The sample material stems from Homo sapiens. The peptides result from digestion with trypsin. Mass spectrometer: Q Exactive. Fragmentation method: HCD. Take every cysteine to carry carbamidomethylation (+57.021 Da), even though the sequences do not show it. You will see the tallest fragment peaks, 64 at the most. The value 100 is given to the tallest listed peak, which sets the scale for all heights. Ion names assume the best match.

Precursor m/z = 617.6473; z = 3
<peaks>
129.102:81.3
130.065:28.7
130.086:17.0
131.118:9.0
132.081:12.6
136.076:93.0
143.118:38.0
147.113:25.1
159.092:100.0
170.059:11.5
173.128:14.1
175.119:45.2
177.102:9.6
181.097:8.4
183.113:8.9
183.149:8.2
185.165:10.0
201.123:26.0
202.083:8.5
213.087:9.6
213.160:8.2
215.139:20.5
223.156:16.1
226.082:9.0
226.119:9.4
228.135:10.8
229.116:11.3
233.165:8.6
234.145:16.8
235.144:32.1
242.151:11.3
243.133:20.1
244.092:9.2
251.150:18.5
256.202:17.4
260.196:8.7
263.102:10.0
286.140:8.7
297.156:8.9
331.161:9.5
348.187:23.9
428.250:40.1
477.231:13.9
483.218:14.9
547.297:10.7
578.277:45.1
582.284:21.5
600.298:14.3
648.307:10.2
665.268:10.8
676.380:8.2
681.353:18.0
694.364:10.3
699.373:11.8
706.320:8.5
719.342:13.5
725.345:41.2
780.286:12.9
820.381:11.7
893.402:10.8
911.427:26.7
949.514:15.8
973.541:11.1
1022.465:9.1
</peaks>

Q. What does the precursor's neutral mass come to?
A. Neutral mass = 3 × (m/z − 1.00728) = 1849.920 Da.

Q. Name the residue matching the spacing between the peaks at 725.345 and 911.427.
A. The spacing of 186.082 matches tryptophan (W), whose residue mass is 186.079.

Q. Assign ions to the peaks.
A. 147.113 [y1]; 234.145 [y2]; 348.187 [y3]; 477.231 [y4]; 578.277 [y5]; 725.345 [y6]; 911.427 [y7]; 244.092 [b2]; 600.298 [b5]; 699.373 [b6]; 129.102 [y1-H2O]; 130.086 [y1-NH3]; 331.161 [y3-NH3]; 1022.465 [y8-NH3]; 226.082 [b2-H2O]; 483.218 [b4-H2O]; 582.284 [b5-H2O]; 681.353 [b6-H2O]; 159.092 [imm W]

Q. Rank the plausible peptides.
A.
#1 ENKEVVLQWFTENSK (confidence 0.99)

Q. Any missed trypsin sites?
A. Missed after K3; count 1.